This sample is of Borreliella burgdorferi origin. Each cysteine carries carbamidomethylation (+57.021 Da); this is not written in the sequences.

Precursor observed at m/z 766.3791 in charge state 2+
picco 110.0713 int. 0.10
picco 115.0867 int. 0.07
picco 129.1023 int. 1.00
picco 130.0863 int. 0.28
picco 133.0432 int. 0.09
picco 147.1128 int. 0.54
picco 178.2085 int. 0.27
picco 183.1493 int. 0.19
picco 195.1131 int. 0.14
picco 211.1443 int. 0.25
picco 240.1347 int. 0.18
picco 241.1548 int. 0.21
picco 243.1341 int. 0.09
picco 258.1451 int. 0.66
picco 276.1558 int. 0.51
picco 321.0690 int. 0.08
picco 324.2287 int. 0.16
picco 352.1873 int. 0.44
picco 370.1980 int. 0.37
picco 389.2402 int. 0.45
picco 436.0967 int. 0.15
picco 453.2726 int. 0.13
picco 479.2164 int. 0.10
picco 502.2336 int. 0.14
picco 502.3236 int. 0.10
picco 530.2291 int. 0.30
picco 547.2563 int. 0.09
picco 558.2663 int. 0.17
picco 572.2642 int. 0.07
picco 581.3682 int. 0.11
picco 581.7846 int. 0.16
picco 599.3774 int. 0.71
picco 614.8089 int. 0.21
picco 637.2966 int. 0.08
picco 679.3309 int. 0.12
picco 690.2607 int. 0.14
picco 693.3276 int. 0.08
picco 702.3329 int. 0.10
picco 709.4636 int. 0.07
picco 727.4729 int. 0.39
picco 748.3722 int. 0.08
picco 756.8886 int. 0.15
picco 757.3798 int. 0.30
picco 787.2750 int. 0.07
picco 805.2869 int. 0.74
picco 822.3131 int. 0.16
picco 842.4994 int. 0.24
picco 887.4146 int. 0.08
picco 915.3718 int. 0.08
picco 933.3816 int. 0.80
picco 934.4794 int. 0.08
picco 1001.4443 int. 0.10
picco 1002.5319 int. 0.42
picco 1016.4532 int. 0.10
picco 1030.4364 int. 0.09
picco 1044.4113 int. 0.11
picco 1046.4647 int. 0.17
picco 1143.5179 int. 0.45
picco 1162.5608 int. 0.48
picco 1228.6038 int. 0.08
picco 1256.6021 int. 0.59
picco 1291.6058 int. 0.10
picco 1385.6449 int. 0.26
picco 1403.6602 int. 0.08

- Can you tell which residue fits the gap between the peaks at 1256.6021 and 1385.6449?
  Here the gap is 129.0428, a match for glutamate (E) with its residue mass of 129.0426.

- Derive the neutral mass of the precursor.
  First m/z − 1.00728, then × 2: 1530.744 Da.

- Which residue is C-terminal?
  That is lysine (K).

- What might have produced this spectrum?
  KN[Deamidated]FPY[Phospho]WILLEK, firm, 99%

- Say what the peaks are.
  129.1023 y(1)-H2O | 258.1451 y(2)-H2O | 1256.6021 b(9) | 147.1128 y(1) | 276.1558 y(2) | 389.2402 y(3) | 1143.5179 b(8) | 757.3798 parent-H2O++ | 130.0863 y(1)-NH3 | 1385.6449 b(10) | 502.3236 y(4) | 702.3329 y(10)++ | 1030.4364 b(7) | 1228.6038 a(9) | 1403.6602 y(10) | 693.3276 b(10)++ | 572.2642 b(8)++

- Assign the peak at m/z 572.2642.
  For m/z 572.2642, the assignment is b(8)++: the first 8 residues (KNFPYWIL), charge 2+.